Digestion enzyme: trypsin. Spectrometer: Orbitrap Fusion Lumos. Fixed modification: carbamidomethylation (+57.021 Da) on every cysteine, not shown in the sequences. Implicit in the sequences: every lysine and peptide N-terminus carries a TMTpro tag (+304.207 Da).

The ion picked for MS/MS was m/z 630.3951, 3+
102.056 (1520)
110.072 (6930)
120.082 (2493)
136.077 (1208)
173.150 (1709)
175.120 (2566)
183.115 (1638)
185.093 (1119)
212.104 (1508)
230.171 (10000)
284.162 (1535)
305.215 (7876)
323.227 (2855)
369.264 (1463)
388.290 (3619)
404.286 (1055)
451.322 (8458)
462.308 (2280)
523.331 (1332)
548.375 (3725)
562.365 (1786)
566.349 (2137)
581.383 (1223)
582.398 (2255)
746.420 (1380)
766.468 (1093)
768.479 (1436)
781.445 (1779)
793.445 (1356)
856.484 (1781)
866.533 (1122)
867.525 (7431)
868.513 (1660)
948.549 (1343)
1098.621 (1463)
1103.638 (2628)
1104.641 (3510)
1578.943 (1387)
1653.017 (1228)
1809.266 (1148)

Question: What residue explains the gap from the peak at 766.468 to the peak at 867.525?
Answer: The spacing comes out at 101.057. That corresponds to threonine (T), residue mass 101.048.

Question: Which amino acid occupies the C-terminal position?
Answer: The residue is lysine (K).

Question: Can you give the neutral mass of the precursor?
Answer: 1888.163 Da, i.e. (m/z − 1.00728) × 3.

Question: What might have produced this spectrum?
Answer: KWVTTVDK (99%)

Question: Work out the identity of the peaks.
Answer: whole tag (305.215), b1 2+ (369.264), y1 (451.322), b2 2+ (462.308), b4 2+ (562.365), y2 (566.349), y4 (766.468), y5 (867.525)

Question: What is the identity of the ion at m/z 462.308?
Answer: The m/z 462.308 peak is b2 2+, meaning the first 2 residues (KW), charge 2+.

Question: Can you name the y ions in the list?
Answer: y1, y2, y4 and y5.

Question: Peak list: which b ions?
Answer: b1, b2 and b4.

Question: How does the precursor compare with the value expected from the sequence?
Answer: The calculated m/z is 630.3941, so the error is +1.6 ppm.